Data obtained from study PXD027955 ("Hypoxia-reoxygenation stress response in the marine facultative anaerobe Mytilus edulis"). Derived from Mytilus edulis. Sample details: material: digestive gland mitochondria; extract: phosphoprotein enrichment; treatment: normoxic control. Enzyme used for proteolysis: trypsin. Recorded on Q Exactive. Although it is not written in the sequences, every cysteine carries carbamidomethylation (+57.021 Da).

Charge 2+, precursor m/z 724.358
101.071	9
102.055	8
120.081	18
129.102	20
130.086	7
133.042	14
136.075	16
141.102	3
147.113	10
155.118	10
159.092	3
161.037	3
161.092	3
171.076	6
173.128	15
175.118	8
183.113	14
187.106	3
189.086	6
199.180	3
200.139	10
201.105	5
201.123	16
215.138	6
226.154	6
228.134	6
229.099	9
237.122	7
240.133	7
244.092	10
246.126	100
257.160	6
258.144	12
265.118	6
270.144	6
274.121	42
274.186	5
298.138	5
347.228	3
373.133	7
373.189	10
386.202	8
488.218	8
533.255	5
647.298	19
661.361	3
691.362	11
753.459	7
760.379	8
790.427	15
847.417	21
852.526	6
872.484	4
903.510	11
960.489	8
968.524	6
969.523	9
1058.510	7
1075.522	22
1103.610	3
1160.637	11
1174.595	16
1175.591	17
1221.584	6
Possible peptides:
1. CLVDLSINEEQK [0.99]
Formula: C60H102N16O23S | Calculated mass: 1446.7024 Da | Backbone bonds with an ion: 8 of 11 | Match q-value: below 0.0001 | From protein: Uncharacterized protein (MEDL_12583, A0A8S3QXK3) | Protein positions: 268-279 | Observed mass: 1446.701 Da
Peak labels: 101.071 = imm(Q), 102.055 = imm(E), 129.102 = y1-H2O, 130.086 = y1-NH3, 133.042 = a1, 147.113 = y1, 173.128 = internal LS-CO, 183.113 = internal LS-H2O, 200.139 = internal IN-CO, 201.123 = internal LS, 228.134 = internal IN, 244.092 = internal NE, 246.126 = a2, 257.160 = y2-H2O, 258.144 = y2-NH3, 274.121 = b2, 373.133 = internal NEE, 373.189 = b3, 386.202 = y3-H2O, 488.218 = b4, 533.255 = y4, 647.298 = y5, 760.379 = y6, 847.417 = y7, 960.489 = y8, 1058.510 = y9-NH3, 1075.522 = y9, 1174.595 = y10, 1175.591 = y10 iso1